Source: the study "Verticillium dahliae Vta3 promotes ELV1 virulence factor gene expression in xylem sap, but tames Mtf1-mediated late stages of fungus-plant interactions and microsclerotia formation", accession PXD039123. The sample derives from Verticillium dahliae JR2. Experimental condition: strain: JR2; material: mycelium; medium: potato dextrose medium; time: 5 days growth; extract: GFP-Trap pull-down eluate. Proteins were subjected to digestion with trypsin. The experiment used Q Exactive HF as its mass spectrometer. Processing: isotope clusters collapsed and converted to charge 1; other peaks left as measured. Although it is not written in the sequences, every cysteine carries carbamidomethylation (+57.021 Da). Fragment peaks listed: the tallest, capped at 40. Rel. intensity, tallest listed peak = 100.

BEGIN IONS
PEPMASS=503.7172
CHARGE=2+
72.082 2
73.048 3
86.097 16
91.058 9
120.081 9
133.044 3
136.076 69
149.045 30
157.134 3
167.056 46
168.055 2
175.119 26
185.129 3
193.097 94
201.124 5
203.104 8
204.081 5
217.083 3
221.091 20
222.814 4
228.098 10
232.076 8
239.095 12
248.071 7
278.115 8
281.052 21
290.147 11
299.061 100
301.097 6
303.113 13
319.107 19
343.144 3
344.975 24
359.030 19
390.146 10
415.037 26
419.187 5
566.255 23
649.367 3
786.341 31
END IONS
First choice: GYGYFEDR
P(correct): 99%
Elemental formula: C46H59N11O15
Precursor mass error: +0.6 ppm
Intensity explained: 41%
Cleavages seen: 6 of 7
Measured neutral mass: 1005.420 Da
Residues the ladder does not order: G1-Y2
Annotation: 193.10 is a2; 136.08 is immonium Y; 786.34 is y6; 175.12 is y1; 566.26 is y4; 221.09 is b2; 290.15 is y2; 120.08 is immonium F; 278.12 is b3; 419.19 is y3